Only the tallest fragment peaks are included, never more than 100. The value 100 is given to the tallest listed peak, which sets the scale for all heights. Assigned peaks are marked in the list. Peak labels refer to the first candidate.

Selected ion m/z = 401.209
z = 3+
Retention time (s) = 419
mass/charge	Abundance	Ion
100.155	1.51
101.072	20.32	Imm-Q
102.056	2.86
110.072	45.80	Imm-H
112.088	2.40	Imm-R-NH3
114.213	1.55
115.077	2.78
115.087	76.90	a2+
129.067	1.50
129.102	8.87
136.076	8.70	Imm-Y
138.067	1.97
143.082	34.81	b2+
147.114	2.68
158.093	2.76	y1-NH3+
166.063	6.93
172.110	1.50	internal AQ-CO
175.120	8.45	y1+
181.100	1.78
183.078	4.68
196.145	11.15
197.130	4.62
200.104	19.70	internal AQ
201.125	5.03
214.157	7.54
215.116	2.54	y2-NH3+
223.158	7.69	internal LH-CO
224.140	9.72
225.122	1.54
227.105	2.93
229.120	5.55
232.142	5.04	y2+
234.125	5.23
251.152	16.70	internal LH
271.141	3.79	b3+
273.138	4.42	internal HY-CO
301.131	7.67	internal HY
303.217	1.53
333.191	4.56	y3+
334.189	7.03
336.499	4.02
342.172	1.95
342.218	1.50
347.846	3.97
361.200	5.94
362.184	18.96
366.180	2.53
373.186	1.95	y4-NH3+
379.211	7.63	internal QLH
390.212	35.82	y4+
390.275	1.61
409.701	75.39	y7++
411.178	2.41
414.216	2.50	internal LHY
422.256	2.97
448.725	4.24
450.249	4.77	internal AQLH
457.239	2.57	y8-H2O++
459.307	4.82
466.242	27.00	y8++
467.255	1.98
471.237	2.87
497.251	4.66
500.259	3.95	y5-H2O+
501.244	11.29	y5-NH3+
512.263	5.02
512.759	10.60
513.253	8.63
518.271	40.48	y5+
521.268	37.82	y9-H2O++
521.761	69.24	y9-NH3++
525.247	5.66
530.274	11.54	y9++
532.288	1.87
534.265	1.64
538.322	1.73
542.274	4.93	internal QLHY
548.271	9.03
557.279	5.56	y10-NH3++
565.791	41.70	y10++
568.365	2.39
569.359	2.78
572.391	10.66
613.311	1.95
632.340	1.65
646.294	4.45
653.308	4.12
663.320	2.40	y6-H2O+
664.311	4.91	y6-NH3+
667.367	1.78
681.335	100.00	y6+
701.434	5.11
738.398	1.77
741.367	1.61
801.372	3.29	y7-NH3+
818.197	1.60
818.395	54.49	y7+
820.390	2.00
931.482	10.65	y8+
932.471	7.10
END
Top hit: AAQLHYQGTGR 99%
Modifications: none
Formula: C51H80N18O16
Calculated mass: 1200.6000 Da
Cleavages seen: 10 of 10
Protein match: Small ribosomal subunit protein uS9 (rpsI, A0A8S0W201)
Taxon: Acididesulfobacillus acetoxydans
Neutral mass: 1200.605 Da
Stretches of unproven order: none

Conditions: The sample analysed here came from Acididesulfobacillus acetoxydans. Sample details: strain: DSM 29876; material: cells; medium: anoxic basal medium with glycerol and yeast extract; time: mid-exponential phase; treatment: nitrate as electron acceptor (20 mM nitrate). Digested with trypsin. Instrument used: Orbitrap Exploris 480. Fragmentation used: HCD.